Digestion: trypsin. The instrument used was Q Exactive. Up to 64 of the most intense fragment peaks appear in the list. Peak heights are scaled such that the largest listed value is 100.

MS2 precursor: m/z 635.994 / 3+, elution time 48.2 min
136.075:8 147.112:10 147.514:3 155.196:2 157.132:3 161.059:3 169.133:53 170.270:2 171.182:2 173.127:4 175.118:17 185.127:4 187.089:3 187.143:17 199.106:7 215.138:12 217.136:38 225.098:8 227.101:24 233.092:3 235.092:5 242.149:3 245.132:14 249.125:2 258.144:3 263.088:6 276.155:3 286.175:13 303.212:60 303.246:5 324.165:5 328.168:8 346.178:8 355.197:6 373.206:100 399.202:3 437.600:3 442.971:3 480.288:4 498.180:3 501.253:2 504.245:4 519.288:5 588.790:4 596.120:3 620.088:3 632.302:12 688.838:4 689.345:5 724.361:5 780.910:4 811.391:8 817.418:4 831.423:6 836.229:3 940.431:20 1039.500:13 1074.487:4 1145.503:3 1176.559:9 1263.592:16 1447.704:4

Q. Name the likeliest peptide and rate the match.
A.
1) IMTIAISHVEYETDKR, probability 0.99

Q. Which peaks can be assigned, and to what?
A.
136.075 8 imm(Y)
147.112 10 unassigned
147.514 3 unassigned
155.196 2 unassigned
157.132 3 internal-IA-28
161.059 3 unassigned
169.133 53 unassigned
170.270 2 unassigned
171.182 2 unassigned
173.127 4 unassigned
175.118 17 y1
185.127 4 internal-IA
187.089 3 unassigned
187.143 17 internal-TI-28
199.106 7 unassigned
215.138 12 internal-TI
217.136 38 a2
225.098 8 internal-SH
227.101 24 unassigned
233.092 3 internal-MT
235.092 5 unassigned
242.149 3 unassigned
245.132 14 b2
249.125 2 unassigned
258.144 3 unassigned
263.088 6 unassigned
276.155 3 unassigned
286.175 13 internal-TIA
303.212 60 y2
303.246 5 unassigned
324.165 5 internal-SHV
328.168 8 b3-18
346.178 8 b3
355.197 6 unassigned
373.206 100 unassigned
399.202 3 unassigned
437.600 3 unassigned
442.971 3 unassigned
480.288 4 unassigned
498.180 3 unassigned
501.253 2 unassigned
504.245 4 unassigned
519.288 5 y4
588.790 4 y9(2+)
596.120 3 unassigned
620.088 3 unassigned
632.302 12 y10(2+)
688.838 4 y11(2+)
689.345 5 y11(2+) 13C
724.361 5 y12(2+)
780.910 4 y13(2+)
811.391 8 y6
817.418 4 unassigned
831.423 6 y14(2+)
836.229 3 unassigned
940.431 20 y7
1039.500 13 y8
1074.487 4 unassigned
1145.503 3 unassigned
1176.559 9 y9
1263.592 16 y10
1447.704 4 y12

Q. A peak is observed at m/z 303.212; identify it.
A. m/z 303.212 represents y2, namely the last 2 residues (KR), charge 1+.

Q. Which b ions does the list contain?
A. b2 and b3.

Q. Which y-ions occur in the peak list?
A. y1, y2, y4, y6, y7, y8, y9, y10, y11, y12, y13 and y14.

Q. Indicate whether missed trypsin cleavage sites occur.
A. n = 1; after K15.